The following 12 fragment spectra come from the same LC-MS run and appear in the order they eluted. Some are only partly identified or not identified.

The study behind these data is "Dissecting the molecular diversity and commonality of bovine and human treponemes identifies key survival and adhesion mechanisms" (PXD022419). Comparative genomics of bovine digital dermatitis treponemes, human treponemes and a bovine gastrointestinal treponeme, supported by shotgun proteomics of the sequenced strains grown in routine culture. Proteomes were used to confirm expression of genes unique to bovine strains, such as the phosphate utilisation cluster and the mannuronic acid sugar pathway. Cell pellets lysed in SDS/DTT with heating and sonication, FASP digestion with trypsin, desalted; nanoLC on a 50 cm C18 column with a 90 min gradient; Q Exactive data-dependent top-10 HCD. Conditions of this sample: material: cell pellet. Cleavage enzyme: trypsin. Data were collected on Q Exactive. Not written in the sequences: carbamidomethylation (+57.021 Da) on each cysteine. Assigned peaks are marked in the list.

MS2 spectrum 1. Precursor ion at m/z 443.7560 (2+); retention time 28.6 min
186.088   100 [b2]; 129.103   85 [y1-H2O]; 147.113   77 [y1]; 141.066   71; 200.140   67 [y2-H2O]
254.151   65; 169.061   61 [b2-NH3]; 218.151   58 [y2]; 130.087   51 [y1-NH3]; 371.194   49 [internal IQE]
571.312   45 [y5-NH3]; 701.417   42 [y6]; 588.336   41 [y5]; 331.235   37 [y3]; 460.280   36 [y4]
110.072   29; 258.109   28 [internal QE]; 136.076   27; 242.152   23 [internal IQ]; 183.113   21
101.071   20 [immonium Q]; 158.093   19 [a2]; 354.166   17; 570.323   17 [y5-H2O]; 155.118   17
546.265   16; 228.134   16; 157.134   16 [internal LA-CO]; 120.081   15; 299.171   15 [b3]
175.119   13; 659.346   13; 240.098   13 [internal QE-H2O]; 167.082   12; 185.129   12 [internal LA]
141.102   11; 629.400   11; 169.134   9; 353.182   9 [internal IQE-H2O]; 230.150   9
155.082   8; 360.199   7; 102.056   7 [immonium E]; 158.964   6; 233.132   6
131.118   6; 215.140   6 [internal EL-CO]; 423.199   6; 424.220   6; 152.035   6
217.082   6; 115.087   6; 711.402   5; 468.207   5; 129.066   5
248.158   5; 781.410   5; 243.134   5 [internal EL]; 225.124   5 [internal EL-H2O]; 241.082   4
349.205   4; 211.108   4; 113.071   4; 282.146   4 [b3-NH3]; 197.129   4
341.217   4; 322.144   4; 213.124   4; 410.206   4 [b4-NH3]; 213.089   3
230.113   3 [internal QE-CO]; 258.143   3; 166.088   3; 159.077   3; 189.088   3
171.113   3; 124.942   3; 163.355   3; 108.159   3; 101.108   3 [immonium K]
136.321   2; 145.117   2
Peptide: ANIQELAK [99%]
Calculated mass: 885.4920 Da
Bond coverage: 6 of 7
From protein: Protein HflK (hflK, A0AAE6ITY0)
Probable co-eluting peptide: NLLADNAR/2 at m/z 443.74, with y1 175.119, b2 228.134, b3 341.217, y3 360.199, y5 546.265, y6 659.346

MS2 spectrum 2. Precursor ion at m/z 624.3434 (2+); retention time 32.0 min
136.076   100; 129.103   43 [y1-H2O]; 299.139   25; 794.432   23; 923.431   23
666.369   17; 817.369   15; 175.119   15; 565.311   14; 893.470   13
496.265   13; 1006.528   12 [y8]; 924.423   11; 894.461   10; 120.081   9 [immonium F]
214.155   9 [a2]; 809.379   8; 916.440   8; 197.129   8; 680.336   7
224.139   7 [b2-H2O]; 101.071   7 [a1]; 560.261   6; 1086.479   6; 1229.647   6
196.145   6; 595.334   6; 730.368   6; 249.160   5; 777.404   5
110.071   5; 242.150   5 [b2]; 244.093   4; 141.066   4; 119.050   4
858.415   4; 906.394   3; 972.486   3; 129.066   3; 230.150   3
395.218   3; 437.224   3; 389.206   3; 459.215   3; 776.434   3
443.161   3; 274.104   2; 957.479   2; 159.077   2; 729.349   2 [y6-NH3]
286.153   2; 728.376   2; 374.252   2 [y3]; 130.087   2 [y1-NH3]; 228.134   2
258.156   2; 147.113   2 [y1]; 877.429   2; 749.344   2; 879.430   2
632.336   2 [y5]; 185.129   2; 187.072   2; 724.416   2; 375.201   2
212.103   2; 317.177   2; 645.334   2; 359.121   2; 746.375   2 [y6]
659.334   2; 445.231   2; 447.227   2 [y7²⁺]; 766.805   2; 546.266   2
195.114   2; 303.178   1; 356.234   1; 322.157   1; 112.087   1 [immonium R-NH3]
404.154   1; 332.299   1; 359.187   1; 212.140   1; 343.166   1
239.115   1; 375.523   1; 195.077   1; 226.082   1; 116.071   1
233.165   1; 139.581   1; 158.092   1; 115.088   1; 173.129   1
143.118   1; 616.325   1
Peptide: QLIFNEEARK [45%]; alternatively QLLFNEEARK [45%]
Probable co-eluting peptide: TKGEAGTGDVVQAVTHM[Oxidation]R/3 at m/z 624.98, with y1 175.119, b2 230.150, y2 322.157, y3 459.215, y4 560.261, y6 730.368, b9 817.369, b10 916.440

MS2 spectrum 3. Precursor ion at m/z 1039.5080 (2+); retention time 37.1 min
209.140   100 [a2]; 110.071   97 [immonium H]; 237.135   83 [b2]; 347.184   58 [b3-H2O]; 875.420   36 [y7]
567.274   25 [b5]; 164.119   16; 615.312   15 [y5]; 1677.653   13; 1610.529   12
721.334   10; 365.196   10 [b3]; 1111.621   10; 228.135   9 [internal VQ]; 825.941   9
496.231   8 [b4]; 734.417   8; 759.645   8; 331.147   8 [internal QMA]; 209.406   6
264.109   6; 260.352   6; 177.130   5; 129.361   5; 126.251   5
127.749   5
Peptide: HVQMAISYATTPYHTTEK [90%]
Calculated mass: 2076.9939 Da
Bond coverage: 6 of 17
From protein: Oxaloacetate decarboxylase alpha chain (oadA, A0A0B7GW12)

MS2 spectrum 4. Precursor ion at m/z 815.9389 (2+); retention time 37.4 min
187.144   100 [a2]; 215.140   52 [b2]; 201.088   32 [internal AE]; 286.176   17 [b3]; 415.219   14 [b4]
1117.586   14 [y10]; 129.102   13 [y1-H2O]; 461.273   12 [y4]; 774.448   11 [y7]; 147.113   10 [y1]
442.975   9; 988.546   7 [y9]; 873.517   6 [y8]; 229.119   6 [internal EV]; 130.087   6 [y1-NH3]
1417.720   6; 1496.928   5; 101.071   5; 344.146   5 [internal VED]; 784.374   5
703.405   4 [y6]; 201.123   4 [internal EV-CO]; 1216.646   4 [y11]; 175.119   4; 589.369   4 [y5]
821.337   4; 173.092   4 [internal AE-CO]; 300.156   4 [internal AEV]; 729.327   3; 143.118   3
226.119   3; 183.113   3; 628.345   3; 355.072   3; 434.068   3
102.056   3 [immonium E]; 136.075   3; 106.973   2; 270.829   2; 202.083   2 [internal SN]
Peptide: TIAEVEDVANKSNIK [99%]
Calculated mass: 1629.8574 Da
Bond coverage: 11 of 14
From protein: FMN-binding protein (FUT82_10680, A0A0B7GSV5)

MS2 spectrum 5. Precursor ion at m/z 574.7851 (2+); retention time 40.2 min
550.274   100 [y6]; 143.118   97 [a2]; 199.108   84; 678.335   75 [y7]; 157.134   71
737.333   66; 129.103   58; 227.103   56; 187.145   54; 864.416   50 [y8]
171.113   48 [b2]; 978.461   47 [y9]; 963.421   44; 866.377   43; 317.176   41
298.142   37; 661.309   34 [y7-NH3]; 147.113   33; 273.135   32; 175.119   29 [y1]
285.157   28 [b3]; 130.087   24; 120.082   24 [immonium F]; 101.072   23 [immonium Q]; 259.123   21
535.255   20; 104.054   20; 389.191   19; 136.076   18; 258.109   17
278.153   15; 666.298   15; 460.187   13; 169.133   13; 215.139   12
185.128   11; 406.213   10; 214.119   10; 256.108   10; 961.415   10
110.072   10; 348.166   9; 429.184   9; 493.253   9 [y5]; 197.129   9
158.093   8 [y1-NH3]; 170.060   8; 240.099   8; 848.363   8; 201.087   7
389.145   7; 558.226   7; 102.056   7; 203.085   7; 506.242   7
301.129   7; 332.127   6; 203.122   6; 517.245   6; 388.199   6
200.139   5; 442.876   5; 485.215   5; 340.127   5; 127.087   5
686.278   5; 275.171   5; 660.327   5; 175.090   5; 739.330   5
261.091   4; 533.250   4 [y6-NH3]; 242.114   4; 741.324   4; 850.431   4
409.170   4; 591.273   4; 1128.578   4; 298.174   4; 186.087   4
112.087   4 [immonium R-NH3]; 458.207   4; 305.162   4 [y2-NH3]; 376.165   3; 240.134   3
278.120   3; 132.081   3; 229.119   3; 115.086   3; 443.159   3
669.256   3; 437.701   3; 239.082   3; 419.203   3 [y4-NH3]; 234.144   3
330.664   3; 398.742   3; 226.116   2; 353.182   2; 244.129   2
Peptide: AVNWQGGGGFR [99%]
Calculated mass: 1147.5523 Da
Bond coverage: 6 of 10
Probable co-eluting peptide: ALPEAMEQMK/2 at m/z 574.28, with y1 147.113, b2 185.128, y2 278.153, y3 406.213, y4 535.255, y5 666.298, y6 737.333, y7 866.377

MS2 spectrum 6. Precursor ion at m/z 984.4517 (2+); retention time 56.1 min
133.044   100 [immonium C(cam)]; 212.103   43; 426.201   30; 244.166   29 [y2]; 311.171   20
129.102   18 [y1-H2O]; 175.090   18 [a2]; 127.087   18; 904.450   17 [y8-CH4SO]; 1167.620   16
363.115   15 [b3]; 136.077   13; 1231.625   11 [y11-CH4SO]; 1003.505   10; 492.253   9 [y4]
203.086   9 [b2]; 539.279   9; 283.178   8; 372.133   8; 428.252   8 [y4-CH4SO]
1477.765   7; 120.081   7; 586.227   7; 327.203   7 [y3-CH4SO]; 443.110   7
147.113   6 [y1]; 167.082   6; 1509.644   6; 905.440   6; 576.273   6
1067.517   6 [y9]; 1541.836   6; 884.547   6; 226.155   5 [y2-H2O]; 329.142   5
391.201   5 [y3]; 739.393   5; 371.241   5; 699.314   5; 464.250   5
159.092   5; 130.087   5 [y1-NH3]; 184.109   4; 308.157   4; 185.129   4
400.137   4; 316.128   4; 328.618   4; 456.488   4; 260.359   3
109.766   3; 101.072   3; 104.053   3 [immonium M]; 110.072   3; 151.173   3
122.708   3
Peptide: AMCPNVDLVTM[Oxidation]DITM[Oxidation]PK [90%]
Calculated mass: 1966.8872 Da
Bond coverage: 7 of 16
From protein: Chemotaxis protein CheY (cheY, A0A0B7GSC5)

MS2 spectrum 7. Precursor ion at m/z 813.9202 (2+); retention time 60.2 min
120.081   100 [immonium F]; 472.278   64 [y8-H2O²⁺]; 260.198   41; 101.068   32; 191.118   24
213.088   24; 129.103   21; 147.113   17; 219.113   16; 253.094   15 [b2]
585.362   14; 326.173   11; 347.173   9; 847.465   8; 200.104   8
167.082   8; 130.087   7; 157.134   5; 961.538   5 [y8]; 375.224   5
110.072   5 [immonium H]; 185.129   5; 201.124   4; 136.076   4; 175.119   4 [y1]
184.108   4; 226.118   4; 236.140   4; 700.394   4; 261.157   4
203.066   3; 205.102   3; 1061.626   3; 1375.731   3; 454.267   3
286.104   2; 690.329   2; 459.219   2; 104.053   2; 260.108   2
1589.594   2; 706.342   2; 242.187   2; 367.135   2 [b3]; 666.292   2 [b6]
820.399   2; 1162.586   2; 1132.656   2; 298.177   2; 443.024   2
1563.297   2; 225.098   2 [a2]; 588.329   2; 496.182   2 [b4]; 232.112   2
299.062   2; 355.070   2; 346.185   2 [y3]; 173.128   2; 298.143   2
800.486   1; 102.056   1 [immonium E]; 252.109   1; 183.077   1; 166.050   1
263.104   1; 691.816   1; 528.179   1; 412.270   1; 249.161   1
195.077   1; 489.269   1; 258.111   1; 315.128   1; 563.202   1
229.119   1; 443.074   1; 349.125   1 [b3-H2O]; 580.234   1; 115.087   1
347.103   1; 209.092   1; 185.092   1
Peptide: DHNEAVFLILENGR [80%]; alternatively something unlisted [20%]
Probable co-eluting peptide: FAQMSDTQENKDSIFDIPDIK/3 at m/z 814.72, with y1 147.113, b2 219.113, y2 260.198, b3 347.173, y3 375.224, y5 585.362, y6 700.394, y7 847.465

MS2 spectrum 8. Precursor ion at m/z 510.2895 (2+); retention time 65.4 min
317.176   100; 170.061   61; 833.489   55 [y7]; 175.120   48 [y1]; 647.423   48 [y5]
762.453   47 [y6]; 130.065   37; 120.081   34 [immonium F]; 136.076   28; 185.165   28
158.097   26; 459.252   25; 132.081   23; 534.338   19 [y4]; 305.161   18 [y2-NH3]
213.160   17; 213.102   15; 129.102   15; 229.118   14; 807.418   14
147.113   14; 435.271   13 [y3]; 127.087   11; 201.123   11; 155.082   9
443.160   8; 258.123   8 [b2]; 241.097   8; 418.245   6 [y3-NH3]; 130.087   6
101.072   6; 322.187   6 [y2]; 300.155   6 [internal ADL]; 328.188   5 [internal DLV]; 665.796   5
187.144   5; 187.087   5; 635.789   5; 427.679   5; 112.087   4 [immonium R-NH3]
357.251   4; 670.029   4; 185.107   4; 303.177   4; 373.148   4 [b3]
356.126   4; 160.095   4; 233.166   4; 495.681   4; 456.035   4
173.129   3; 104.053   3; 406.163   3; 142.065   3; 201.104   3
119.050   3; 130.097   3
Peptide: WADLVIFR [99%]
Calculated mass: 1018.5600 Da
Bond coverage: 7 of 7
From protein: Tetratricopeptide repeat protein (FUT82_03470, A0A0B7GV29)

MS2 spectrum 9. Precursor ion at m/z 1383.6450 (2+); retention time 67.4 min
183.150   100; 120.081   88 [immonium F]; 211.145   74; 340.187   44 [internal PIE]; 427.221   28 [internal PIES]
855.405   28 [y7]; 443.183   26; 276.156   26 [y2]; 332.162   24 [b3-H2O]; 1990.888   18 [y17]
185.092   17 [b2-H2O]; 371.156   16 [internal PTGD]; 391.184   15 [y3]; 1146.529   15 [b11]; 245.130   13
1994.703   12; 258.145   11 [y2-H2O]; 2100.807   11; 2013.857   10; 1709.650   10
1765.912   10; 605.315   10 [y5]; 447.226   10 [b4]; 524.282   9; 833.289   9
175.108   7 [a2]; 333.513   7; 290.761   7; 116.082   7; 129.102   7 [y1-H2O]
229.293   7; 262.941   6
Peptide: TTFPIESPTGDMTLEYQSYTLDEK [90%]
Calculated mass: 2765.2630 Da
Bond coverage: 7 of 23
From protein: DNA-directed RNA polymerase subunit beta (rpoB, A0A0B7GX19)

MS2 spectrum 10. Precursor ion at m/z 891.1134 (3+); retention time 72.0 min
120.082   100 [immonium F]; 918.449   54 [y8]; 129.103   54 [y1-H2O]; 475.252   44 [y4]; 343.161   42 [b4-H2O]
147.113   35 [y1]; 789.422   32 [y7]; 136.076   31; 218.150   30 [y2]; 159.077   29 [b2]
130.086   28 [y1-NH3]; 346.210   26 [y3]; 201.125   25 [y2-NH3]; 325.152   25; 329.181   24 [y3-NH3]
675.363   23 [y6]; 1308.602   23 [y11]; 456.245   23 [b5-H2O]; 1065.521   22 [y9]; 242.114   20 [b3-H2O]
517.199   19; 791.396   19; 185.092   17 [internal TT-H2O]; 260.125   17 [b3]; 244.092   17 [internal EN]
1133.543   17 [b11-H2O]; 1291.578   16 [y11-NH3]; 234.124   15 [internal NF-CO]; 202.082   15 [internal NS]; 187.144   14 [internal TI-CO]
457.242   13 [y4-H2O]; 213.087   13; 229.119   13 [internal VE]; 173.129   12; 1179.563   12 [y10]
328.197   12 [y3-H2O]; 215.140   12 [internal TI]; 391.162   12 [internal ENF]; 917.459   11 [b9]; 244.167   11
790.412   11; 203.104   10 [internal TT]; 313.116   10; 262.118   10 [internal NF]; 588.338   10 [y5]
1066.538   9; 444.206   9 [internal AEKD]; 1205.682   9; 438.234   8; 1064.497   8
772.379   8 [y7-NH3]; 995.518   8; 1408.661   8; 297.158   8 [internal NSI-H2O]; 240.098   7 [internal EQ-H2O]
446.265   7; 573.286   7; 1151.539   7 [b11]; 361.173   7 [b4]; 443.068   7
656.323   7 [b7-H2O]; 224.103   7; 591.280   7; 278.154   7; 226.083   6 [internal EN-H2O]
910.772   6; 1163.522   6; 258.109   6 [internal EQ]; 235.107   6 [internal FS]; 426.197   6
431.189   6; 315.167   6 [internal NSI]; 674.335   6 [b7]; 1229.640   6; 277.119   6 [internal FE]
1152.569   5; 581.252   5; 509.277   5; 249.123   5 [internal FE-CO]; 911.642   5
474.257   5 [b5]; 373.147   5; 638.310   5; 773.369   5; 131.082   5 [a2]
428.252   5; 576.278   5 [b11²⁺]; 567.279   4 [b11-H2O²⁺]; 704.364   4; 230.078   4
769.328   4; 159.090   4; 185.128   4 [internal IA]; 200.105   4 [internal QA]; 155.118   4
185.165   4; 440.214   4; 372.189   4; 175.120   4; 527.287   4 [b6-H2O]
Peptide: TGTTIAEKDFSLVENFENSIEQAK [99%]
Calculated mass: 2670.3025 Da
Bond coverage: 18 of 23

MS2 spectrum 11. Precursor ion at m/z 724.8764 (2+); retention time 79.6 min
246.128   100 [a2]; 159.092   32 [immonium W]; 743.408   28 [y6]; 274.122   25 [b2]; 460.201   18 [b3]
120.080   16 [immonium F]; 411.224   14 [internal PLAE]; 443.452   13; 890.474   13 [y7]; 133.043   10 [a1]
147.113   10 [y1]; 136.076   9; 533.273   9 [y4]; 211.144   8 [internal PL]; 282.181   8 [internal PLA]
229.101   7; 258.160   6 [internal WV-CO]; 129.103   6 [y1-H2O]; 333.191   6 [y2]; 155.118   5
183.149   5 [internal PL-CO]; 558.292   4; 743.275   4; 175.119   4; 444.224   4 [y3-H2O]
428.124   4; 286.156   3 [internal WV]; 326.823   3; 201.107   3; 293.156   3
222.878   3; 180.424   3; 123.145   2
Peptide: CLWVFPLAEWK [99%]
Calculated mass: 1447.7322 Da
Bond coverage: 7 of 10
From protein: Transcriptional regulator MraZ (mraZ, A0A0B7GVW3)

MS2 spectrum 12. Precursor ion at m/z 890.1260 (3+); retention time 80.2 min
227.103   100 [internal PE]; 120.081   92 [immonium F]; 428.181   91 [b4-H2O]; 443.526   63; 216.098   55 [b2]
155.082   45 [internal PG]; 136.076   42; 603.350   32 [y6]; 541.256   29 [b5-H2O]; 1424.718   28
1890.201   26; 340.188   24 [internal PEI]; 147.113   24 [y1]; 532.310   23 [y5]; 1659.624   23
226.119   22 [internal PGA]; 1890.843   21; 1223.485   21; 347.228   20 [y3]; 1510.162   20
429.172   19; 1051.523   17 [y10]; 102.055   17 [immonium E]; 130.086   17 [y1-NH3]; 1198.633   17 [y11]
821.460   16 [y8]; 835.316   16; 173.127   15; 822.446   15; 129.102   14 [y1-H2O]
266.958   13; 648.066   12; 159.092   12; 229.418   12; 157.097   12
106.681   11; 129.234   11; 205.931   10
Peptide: NTETIFPEIISPGAFTEFAAGQTVK [90%]
Calculated mass: 2667.3432 Da
Bond coverage: 8 of 24
From protein: FecR domain-containing protein (FUT82_09700, A0A0B7GVK9)